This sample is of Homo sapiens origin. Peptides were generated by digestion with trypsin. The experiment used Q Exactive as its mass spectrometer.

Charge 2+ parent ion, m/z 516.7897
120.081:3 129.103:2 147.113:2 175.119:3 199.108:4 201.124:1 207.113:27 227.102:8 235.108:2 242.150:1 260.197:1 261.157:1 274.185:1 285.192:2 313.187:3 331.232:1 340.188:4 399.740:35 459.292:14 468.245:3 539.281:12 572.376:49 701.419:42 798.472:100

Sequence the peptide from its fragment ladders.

For the precursor at m/z 516.7897 in charge state 2+, the neutral mass is 1031.565 Da.

y series, reading in from the C-terminus, initial value water plus a proton (19.018):
y1 147.113: +128.095 = K
y2 260.197: +113.084 = L/I
y3 331.232: +71.035 = A
y(n) 459.292: +128.060 = a gap that could be Q, or A + G
y(n) 572.376: +113.084 = L/I
y(n) 701.419: +129.043 = E
y(n) 798.472: +97.053 = P
From the last y ion to the intact peptide (MH+): 234.10 = a gap that could be A + Y, or F + S, or H + P

So far the sequence reads <gap 234.10>PEL<gap 128.060>ALK, with masses in place of the unread parts. L is written for L/I.

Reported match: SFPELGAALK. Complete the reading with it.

SF weighs 234.100, for the gap of 234.10.
GA weighs 128.059, for the gap of 128.060.
Whole peptide: calculated 1031.565 Da, measured 1031.565.

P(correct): 0.99
Peak annotations: imm F at 120.081; y1-H2O at 129.103; y1 at 147.113; internal PE-CO at 199.108; a2 at 207.113; internal PE at 227.102; b2 at 235.108; internal LGA at 242.150; y2 at 260.197; internal LGAA at 313.187; y3 at 331.232; internal PEL at 340.188; y8^2 at 399.740; y5 at 459.292; internal PELGA at 468.245; internal PELGAA at 539.281; y6 at 572.376; y7 at 701.419; y8 at 798.472